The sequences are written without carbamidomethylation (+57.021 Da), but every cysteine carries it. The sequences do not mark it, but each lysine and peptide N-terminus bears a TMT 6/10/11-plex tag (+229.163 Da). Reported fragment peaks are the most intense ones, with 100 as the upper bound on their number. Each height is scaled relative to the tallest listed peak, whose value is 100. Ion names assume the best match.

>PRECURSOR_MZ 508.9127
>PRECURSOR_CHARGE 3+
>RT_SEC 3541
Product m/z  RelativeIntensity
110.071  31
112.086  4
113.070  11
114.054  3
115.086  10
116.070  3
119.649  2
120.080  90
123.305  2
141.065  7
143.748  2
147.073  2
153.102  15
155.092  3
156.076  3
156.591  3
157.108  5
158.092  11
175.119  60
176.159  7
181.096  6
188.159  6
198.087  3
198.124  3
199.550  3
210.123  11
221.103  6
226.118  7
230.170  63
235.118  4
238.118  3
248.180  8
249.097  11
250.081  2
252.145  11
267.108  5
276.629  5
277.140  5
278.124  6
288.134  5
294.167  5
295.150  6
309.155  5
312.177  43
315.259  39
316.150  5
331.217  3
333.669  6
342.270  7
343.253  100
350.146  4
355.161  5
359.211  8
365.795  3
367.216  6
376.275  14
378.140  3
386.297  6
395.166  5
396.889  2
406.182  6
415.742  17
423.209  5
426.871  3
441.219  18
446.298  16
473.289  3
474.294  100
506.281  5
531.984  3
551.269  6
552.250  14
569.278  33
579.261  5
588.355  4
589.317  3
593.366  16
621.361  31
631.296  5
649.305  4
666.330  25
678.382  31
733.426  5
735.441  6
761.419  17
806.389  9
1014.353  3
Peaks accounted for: 175.119 -> y1, 312.177 -> y2, 156.591 -> y2 2+, 441.219 -> y3, 569.278 -> y4, 666.330 -> y5, 333.669 -> y5 2+, 343.253 -> b1, 474.294 -> b2, 621.361 -> b3, 678.382 -> b4, 157.108 -> y1-H2O, 158.092 -> y1-NH3, 294.167 -> y2-H2O, 295.150 -> y2-NH3, 423.209 -> y3-H2O, 551.269 -> y4-H2O, 552.250 -> y4-NH3, 276.629 -> y4-NH3 2+, 649.305 -> y5-NH3, 806.389 -> y7-H3PO4, 761.419 -> b5-H3PO4, 315.259 -> a1, 446.298 -> a2, 593.366 -> a3, 198.124 -> internal PQ-CO, 226.118 -> internal PQ, 249.097 -> internal EH-H2O, 267.108 -> internal EH, 355.161 -> internal PQE, 395.166 -> internal QEH, 110.071 -> immonium H, 112.086 -> immonium R-NH3, 120.080 -> immonium F, 230.170 -> tag ion
Best hit: IMFGT(ph)PQEHR, 0.99
Modifications: phosphorylation on T5; Chemical formula: C61[13C]4H103N17[15N]O20PS; Error: +0.2 ppm; Source protein: Nuclear receptor coactivator 5 (NCOA5, Q9HCD5); Protein's organism: Homo sapiens; Neutral mass: 1523.716 Da; Residues whose order the peaks leave open: none

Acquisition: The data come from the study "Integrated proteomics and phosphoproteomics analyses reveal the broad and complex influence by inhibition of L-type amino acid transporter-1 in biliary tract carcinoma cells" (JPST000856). The sample analysed here came from Homo sapiens. Sample details: strain: KKU-213; material: biliary tract cancer cells; extract: IMAC phosphopeptide enrichment. The enzyme used for digestion was trypsin. Instrument | Q Exactive.